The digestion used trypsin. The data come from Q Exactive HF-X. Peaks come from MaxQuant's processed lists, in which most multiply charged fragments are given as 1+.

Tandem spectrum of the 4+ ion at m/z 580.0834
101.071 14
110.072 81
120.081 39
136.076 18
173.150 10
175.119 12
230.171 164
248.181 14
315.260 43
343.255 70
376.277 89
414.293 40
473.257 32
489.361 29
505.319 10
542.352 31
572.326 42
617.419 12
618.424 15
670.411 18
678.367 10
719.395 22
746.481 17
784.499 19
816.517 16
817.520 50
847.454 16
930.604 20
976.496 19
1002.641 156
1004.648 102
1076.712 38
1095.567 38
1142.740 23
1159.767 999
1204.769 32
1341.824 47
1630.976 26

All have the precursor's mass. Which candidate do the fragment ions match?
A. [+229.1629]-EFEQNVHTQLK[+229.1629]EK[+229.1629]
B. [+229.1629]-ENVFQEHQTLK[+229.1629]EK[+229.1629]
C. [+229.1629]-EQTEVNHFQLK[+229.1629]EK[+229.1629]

Choose B, [+229.1629]-ENVFQEHQTLK[+229.1629]EK[+229.1629]. Matched b and y fragment ions: 5 for A, 10 for B and 2 for C.

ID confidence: 0.99
Peak labels: 101.07 = imm. Q, 110.07 = imm. H, 120.08 = imm. F, 230.17 = whole tag, 376.28 = y1, 473.26 = b2, 505.32 = y2, 572.33 = b3, 719.40 = b4, 847.45 = b5, 976.50 = b6, 1076.71 = y5, 1204.77 = y6, 1341.82 = y7